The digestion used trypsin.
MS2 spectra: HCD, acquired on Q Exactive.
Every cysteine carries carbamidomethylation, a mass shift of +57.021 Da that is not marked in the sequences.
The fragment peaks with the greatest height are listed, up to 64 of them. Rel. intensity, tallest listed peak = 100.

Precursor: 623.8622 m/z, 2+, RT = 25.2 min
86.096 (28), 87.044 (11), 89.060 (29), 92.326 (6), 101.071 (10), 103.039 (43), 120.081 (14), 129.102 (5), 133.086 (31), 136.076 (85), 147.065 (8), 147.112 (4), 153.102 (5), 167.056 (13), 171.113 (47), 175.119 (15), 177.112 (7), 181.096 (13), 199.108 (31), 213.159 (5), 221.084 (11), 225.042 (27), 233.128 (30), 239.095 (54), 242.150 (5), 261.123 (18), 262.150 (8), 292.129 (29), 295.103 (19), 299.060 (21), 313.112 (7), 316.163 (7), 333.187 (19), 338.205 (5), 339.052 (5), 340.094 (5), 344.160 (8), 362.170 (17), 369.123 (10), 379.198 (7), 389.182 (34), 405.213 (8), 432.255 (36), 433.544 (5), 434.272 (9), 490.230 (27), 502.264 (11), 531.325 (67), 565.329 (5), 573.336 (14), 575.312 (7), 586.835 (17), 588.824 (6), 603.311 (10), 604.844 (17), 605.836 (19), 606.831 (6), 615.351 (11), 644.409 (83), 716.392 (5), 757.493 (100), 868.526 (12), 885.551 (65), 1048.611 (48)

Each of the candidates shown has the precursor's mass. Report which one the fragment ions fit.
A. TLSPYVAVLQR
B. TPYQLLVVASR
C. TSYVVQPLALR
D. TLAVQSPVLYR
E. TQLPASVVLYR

B, peptide TPYQLLVVASR.

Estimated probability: 99%
Annotation: imm(L/I) at 86.096, imm(Q) at 101.071, imm(Y) at 136.076, a2 at 171.113, y1 at 175.119, b2-H2O at 181.096, b2 at 199.108, int. LV at 213.159, int. PY-CO at 233.128, int. QL at 242.150, int. PY at 261.123, y2 at 262.150, int. YQ at 292.129, y3-NH3 at 316.163, y3 at 333.187, b3-H2O at 344.160, b3 at 362.170, int. PYQ at 389.182, int. YQL at 405.213, y4 at 432.255, y8-H2O 2+ at 434.272, b4 at 490.230, int. PYQL at 502.264, y5 at 531.325, y10 2+ at 573.336, b5 at 603.311, parent-NH3 2+ at 615.351, y6 at 644.409, b6 at 716.392, y7 at 757.493, y8-NH3 at 868.526, y8 at 885.551, y9 at 1048.611